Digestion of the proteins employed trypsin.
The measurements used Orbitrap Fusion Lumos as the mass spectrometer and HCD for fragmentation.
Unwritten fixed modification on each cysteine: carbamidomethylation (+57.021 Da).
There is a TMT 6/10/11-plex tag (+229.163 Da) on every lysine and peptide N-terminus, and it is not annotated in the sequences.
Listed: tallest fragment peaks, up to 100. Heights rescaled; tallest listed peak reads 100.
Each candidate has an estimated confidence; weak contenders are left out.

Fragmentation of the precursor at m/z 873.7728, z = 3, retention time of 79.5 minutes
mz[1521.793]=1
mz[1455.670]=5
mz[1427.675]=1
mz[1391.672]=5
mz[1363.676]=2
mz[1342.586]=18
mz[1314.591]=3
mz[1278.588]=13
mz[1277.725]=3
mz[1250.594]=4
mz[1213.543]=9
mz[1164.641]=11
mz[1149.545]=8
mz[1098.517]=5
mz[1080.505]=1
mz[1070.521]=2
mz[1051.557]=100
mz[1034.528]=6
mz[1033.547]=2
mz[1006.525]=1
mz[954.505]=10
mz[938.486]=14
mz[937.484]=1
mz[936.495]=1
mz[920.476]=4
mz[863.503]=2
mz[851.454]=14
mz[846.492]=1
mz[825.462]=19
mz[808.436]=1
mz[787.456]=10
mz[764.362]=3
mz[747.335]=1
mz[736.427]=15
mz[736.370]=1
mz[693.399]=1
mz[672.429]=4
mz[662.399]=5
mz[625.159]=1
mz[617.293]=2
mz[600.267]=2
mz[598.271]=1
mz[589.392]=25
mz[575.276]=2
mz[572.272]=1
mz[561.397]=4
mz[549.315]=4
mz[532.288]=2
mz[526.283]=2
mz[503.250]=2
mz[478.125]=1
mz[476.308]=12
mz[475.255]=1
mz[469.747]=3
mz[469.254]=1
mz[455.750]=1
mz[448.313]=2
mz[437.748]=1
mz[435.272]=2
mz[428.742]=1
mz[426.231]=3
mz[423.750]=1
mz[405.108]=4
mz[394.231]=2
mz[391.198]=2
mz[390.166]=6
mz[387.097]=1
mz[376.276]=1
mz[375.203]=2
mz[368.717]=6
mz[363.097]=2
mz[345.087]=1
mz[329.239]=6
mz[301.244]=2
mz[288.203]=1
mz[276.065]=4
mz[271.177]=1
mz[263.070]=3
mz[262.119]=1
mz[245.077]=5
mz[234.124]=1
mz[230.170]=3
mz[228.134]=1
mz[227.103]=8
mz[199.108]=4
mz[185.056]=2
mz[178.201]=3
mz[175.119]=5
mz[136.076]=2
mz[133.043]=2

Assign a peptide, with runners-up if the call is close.
- VFIM[+15.9949]DSCDELIPEYLNFIR | 99%

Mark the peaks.
1051.56,y8
589.39,b3
825.46,y6
1342.59,b9
736.43,b4
851.45,b5
938.49,b6
1278.59,b9-CH4SO
476.31,b2
1164.64,y9
787.46,b5-CH4SO
954.51,y7
1213.54,b8
1149.55,b8-CH4SO
227.10,int PE
390.17,int PEY
1034.53,y8-NH3
329.24,b1
1391.67,b10-CH4SO
175.12,y1
1455.67,b10
1098.52,b7
662.40,y5
245.08,int DE
199.11,int PE-CO
276.07,int CD
549.32,y4
672.43,b4-CH4SO
920.48,b6-H2O
561.40,a3
405.11,int CDE
764.36,y18+++
1314.59,a9
1277.73,y10
230.17,cleaved tag
263.07,int M[+15.9949]D
526.28,y8++
133.04,Imm-C(cam)
1070.52,a7
617.29,int PEYLN
301.24,a1
532.29,y4-NH3
503.25,int IPEY
136.08,Imm-Y
363.10,int DSC
391.20,int YLN
435.27,y3
1033.55,y8-H2O
448.31,a2
375.20,int LNF
1427.68,a10
1080.51,b7-H2O
936.50,y7-H2O
478.13,int DSCD
288.20,y2
271.18,y2-NH3
228.13,int LN
808.44,y6-NH3
937.48,y7-NH3
1521.79,y12
262.12,int NF
234.12,int NF-CO
345.09,int DSC-H2O
387.10,int CDE-H2O